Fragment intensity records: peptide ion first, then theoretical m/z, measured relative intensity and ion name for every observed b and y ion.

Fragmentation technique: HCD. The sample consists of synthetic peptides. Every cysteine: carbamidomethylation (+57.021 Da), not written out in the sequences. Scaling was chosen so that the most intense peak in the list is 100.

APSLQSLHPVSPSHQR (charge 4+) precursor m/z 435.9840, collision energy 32
169.0972	14	b2
175.1190	10	y1
220.6219	8	y3 2+
256.1292	2	b3
312.6642	15	y5 2+
348.8493	6	y9 3+
356.1803	20	y6 2+
405.7145	4	y7 2+
415.5547	1	y11 3+
440.2365	16	y3
454.2408	36	y8 2+
458.2408	1	y12 3+
495.9355	2	y13 3+
522.7703	16	y9 2+
524.9462	4	y14 3+
527.2685	12	y4
579.3123	5	y10 2+
622.8284	22	y11 2+
624.3212	39	y5
686.8577	24	y12 2+
711.3533	57	y6
786.9157	6	y14 2+
810.4217	17	y7
907.4744	100	y8
1044.5333	6	y9

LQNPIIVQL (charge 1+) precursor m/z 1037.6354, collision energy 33
242.1499	87	b2
260.1605	13	y2
356.1928	100	b3
359.2289	10	y3
453.2456	54	b4
472.3130	4	y4
566.3297	51	b5
679.4138	28	b6
682.4498	20	y6
778.4822	13	b7
906.5407	3	b8

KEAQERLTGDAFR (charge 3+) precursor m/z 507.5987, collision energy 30
175.1190	6	y1
258.1448	2	b2
371.6957	2	b6 2+
393.2245	15	y3
468.2565	5	y8 2+
532.7778	5	y9 2+
564.7858	7	b10 2+
565.2729	7	y5
596.8071	9	y10 2+
600.3044	2	b11 2+
632.3256	73	y11 2+
666.3206	4	y6
696.8469	100	y12 2+
779.4046	2	y7